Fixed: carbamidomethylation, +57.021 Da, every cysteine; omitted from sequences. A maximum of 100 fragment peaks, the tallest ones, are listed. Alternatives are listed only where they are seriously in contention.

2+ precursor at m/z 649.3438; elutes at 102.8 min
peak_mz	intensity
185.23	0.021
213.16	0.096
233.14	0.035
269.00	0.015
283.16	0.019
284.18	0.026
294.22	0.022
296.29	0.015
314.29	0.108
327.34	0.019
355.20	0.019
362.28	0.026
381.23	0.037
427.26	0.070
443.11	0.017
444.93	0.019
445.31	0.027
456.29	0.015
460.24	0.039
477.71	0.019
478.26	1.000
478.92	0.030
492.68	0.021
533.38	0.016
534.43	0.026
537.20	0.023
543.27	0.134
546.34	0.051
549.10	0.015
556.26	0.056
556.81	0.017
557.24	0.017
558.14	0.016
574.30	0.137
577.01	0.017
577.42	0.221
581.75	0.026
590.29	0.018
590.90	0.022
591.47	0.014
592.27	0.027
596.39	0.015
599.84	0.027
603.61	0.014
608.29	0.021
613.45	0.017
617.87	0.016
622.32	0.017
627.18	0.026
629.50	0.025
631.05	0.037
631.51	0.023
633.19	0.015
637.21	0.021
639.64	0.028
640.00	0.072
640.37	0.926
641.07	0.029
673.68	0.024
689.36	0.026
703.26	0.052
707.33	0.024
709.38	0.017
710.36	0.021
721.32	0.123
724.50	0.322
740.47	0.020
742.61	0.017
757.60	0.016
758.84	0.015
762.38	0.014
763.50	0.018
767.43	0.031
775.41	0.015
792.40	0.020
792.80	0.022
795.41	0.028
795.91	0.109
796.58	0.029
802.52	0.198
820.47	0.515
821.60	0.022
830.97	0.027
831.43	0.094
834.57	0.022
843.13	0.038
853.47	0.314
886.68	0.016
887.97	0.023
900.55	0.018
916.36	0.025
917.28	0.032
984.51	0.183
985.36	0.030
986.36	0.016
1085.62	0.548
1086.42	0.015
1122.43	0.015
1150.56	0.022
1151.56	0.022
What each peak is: 185.23: a(2); 213.16: b(2); 294.22: y(2); 314.29: b(3); 381.23: y(3); 445.31: b(4); 460.24: y(4)-H2O; 478.26: y(4); 543.27: y(9) 2+; 546.34: a(5); 556.26: b(5)-H2O; 574.30: b(5); 577.42: y(5); 599.84: y(10) 2+; 640.37: prec-H2O 2+; 707.33: y(6)-NH3; 721.32: b(6); 724.50: y(6); 802.52: b(7)-H2O; 820.47: b(7); 821.60: b(7) isotope; 853.47: y(7); 984.51: y(8); 985.36: y(8) isotope; 1085.62: y(9); 1086.42: y(9) isotope; 1151.56: b(10)
Putative peptide: VLTMEFVPSFK
Estimated confidence: 99%
Mods: none | Precursor mass error: -4.4 ppm | Intensity explained: 74% | Bond coverage: 10 of 10 | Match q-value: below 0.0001 | Source protein: ABC1 atypical kinase-like domain-containing protein (AB1Y20_015845, A0AB34JZP6) | Protein positions: 396-406 | Stretches of unproven order: none

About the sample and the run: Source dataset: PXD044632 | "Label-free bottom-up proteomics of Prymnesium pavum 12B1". The specimen is from Prymnesium parvum. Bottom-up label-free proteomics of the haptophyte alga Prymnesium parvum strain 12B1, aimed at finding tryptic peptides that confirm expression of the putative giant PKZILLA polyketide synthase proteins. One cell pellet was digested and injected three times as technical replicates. Conditions of this sample: strain: 12B1; material: lyophilized cell pellet; extract: tryptic peptides (urea/SDS lysate). Proteins were proteolysed with trypsin. Spectra were recorded on Orbitrap Fusion using CID fragmentation. Expect fragment mass errors of up to 0.5 m/z.